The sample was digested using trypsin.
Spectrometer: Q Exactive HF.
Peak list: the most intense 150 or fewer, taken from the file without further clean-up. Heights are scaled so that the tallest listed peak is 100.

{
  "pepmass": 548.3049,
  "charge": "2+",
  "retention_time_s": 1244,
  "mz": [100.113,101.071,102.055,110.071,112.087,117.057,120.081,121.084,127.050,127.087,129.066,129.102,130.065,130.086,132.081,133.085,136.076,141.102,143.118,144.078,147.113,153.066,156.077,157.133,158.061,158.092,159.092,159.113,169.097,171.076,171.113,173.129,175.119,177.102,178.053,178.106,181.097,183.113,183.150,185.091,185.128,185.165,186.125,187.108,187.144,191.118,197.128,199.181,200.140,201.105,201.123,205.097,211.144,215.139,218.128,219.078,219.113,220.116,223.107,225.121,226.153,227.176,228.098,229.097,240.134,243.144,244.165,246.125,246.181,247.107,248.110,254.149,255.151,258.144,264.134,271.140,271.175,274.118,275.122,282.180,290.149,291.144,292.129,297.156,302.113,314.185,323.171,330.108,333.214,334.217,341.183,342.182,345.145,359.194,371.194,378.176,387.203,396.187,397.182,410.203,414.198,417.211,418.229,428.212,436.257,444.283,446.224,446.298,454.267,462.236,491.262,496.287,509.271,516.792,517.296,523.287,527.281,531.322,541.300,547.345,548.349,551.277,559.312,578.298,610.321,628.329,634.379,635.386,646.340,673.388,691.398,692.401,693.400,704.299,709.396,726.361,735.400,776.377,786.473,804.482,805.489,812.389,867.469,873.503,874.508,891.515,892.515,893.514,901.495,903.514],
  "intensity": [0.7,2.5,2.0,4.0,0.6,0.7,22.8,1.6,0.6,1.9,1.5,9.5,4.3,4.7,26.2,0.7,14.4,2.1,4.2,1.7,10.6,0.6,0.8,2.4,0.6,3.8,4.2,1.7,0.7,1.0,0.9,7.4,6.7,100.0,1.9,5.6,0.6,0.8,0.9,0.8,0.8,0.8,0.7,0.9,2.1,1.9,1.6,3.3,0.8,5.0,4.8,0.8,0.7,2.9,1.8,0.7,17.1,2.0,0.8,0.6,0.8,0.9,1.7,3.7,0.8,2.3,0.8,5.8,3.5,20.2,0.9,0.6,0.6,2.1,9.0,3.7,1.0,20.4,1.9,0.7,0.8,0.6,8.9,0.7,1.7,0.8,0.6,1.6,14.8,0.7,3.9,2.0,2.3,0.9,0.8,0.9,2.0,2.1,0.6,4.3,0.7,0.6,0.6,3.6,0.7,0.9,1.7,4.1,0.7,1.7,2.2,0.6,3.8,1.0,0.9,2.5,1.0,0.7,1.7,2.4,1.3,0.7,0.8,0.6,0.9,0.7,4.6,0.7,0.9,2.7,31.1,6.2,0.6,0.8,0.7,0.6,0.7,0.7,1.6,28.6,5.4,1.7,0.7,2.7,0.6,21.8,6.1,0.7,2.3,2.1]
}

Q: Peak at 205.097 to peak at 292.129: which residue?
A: The residue mass of serine (S) is 87.032, which matches the gap of 87.032.

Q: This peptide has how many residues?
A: Peptide length = 10 residues.

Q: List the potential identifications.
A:
  (cam)-FSLGSTISVK | strong

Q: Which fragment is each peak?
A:
- a(1), 177.102
- y(7), 691.398
- y(8), 804.482
- F immonium, 120.081
- y(9), 891.515
- b(2)-H2O, 274.118
- y(3), 333.214
- y(1), 147.113
- y(1)-H2O, 129.102
- a(2), 264.134
- b(2), 292.129
- int SL-CO, 173.129
- y(7) isotope, 692.401
- y(9) isotope, 892.515
- a(1) isotope, 178.106
- y(8) isotope, 805.489
- int SL, 201.123
- y(1)-NH3, 130.086
- y(6), 634.379
- int LG-CO, 143.118
- y(4), 446.298
- y(2), 246.181
- int TI, 215.139
- y(7)-H2O, 673.388
- y(9)-H2O, 873.503
- int TI-CO, 187.144
- int SLG, 258.144
- b(3)-H2O, 387.203
- b(2)-H2O isotope, 275.122
- int SV-CO, 159.113
- b(4), 462.236
- y(8)-H2O, 786.473
- int TI-H2O, 197.128
- F immonium isotope, 121.084
- int LG, 171.113
- int LGST, 359.194
- int SV, 187.108
- int SL-H2O, 183.113
- int SLG-H2O, 240.134
- b(1), 205.097
- y(3) isotope, 334.217
- int SV-H2O, 169.097
- y(9) 2nd isotope, 893.514
- y(6) isotope, 635.386
- y(9)-H2O isotope, 874.508
- y(7) 2nd isotope, 693.400

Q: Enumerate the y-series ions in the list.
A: y1, y2, y3, y4, y6, y7, y8 and y9.